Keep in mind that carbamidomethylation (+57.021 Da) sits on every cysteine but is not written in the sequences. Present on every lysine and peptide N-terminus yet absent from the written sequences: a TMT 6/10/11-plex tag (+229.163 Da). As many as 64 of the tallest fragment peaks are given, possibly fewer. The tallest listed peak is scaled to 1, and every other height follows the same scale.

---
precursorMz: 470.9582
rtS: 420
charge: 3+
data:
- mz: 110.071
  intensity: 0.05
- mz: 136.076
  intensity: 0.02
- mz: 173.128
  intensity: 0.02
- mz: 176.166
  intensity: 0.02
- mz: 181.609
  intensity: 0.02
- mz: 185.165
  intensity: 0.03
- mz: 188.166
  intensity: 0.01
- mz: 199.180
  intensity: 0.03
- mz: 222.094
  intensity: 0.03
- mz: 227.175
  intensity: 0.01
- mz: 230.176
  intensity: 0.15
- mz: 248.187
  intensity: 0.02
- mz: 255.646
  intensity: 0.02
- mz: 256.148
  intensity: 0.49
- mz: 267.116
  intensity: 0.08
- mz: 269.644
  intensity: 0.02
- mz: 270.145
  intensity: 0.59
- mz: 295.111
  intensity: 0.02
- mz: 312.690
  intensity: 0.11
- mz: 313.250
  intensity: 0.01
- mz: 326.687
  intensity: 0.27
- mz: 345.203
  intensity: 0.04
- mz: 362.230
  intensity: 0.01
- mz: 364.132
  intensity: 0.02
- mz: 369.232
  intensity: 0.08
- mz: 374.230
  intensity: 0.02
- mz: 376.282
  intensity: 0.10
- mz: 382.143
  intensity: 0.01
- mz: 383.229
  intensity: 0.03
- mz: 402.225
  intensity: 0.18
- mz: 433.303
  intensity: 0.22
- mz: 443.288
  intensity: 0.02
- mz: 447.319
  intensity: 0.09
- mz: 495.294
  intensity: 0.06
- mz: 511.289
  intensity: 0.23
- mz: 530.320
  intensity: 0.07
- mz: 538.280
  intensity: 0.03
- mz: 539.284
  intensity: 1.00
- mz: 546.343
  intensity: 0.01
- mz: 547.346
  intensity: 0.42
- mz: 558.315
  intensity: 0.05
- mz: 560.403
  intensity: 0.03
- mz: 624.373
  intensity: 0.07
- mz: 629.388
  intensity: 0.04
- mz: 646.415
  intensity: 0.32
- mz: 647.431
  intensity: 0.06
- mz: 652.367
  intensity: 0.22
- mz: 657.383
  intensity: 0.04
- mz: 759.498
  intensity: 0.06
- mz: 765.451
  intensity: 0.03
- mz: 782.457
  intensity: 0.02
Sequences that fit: {"DGHLIVNGK": "99%"}
Elemental formula: C57[13C]8H109N15[15N]2O17 | Precursor error: +9.3 ppm | Explained intensity: 71% | Cleavages seen: 8 of 8 | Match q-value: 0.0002 | Organism: Escherichia coli | Neutral mass: 1409.853 Da
Assignments: H immonium at 110.071, b3++ at 270.145, b4++ at 326.687, b1+ at 345.203, a2+ at 374.230, y1+ at 376.282, b5++ at 383.229, b2+ at 402.225, y2+ at 433.303, a3+ at 511.289, y3-NH3+ at 530.320, b3+ at 539.284, y3+ at 547.346, a4+ at 624.373, y4-NH3+ at 629.388, y4+ at 646.415, b4+ at 652.367, y5+ at 759.498, b5+ at 765.451

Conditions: The sample was prepared from Escherichia coli. The sample: strain: DH5-alpha; material: cell lysate digest; medium: LB broth. The peptides result from digestion with trypsin. Instrument: Orbitrap Fusion; fragmentation: HCD.